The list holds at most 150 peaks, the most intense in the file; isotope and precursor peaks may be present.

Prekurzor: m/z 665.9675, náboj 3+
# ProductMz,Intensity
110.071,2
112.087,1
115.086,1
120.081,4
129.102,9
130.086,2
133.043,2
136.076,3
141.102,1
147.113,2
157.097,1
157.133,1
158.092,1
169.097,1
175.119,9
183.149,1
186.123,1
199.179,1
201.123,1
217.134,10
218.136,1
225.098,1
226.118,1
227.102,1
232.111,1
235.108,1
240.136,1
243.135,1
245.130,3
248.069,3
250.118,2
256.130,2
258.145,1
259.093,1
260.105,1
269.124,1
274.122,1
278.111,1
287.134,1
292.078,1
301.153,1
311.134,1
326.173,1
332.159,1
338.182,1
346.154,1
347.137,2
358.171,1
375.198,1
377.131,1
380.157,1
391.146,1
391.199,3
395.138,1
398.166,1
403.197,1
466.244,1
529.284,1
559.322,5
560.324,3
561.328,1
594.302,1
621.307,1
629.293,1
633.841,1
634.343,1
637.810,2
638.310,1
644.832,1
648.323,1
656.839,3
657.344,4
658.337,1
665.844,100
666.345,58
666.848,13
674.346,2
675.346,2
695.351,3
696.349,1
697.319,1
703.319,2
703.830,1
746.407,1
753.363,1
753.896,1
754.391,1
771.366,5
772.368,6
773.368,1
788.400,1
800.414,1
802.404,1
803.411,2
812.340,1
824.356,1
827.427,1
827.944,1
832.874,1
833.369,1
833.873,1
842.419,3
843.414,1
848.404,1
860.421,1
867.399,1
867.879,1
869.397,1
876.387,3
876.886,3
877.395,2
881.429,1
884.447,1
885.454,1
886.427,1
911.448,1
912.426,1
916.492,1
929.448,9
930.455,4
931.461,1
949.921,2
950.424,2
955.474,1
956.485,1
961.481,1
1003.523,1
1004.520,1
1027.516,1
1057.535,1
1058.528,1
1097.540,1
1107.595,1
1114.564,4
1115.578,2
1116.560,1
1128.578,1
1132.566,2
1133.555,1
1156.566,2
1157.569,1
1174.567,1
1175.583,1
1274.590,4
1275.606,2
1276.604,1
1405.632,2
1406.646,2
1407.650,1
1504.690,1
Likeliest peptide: PFSC(+57.02)VMC(+57.02)GKSFTQQYR
Chance of being right: 99%
Molecular formula: C86H130N24O25S3
Calculated monoisotopic mass: 1994.8801 Da
Precursor error: +0.3 ppm
Cleavages seen: 15 of 15
Observed mass: 1994.881 Da
Marked peaks: y1 = 175.12, y2 = 338.18, y3 = 466.24, y4 = 594.30, y5 = 695.35, y6 = 842.42, y7 = 929.45, y8 = 1057.54, y8++ = 529.28, y9 = 1114.56, y10 = 1274.59, y10++ = 637.81, y11 = 1405.63, y11++ = 703.32, y12 = 1504.69, y13++ = 832.87, y14++ = 876.39, y15++ = 949.92, b2 = 245.13, b3 = 332.16, y1-NH3 = 158.09, y7-H2O = 911.45, y7-NH3 = 912.43, y9-NH3 = 1097.54, y10-NH3++ = 629.29, y13-NH3++ = 824.36, y14-NH3++ = 867.88, a2 = 217.13, internal-C(+57.02)GK = 346.15, internal-SC(+57.02)V = 347.14, internal-TQQ = 358.17, internal-FSC(+57.02)-H2O = 377.13, internal-C(+57.02)VM = 391.15, internal-FSC(+57.02) = 395.14, immonium R-NH3 = 112.09, immonium F = 120.08, immonium C(cam) = 133.04, immonium Y = 136.08, a2 isotope = 218.14, y10++ isotope = 638.31, y5 isotope = 696.35, y13++ isotope = 833.37, y13++ 2nd isotope = 833.87, y14++ isotope = 876.89, y14++ 2nd isotope = 877.40, y7 isotope = 930.46, y7 2nd isotope = 931.46, y15++ isotope = 950.42, y11 isotope = 1406.65, y11 2nd isotope = 1407.65

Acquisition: Sample conditions: run type: standard. Fragmented by HCD. The sample consists of synthetic peptides.